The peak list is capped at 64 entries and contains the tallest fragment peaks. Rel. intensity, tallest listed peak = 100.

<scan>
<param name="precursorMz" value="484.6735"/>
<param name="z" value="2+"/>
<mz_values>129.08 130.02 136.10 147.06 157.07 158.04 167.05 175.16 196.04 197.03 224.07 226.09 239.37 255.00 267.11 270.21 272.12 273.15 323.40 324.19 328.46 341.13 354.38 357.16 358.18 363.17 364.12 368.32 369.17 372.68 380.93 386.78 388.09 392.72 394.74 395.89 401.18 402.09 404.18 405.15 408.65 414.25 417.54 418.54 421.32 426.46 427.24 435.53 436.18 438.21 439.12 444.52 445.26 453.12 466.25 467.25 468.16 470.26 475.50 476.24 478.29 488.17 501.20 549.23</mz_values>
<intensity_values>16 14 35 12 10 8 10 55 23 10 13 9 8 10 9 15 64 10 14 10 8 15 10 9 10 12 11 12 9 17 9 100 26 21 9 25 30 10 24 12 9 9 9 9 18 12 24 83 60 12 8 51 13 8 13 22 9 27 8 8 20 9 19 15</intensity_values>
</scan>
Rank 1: GS[Phospho]PAHS[Phospho]PR
P(correct): 0.99
Modified residues: phosphorylation on S2 and phosphorylation on S6
Chemical formula: C33H55N13O17P2
Calculated mass: 967.3314 Da
Protein: Transducin-like enhancer protein 4 (Tle4, Q62441)
Measured neutral mass: 967.332 Da
Stretches of unproven order: G1-S6
Matched peaks: 175.16 y1, 224.07 b3-H3PO4, 272.12 y2, 341.13 y3-H3PO4, 435.53 precursor-H3PO4 2+, 475.50 precursor-H2O 2+, 478.29 y4-H3PO4, 549.23 y5-H3PO4

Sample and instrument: The analysed material came from Mus musculus. For these measurements the instrument was Orbitrap Fusion Lumos. Expect fragment mass errors of up to 0.5 m/z.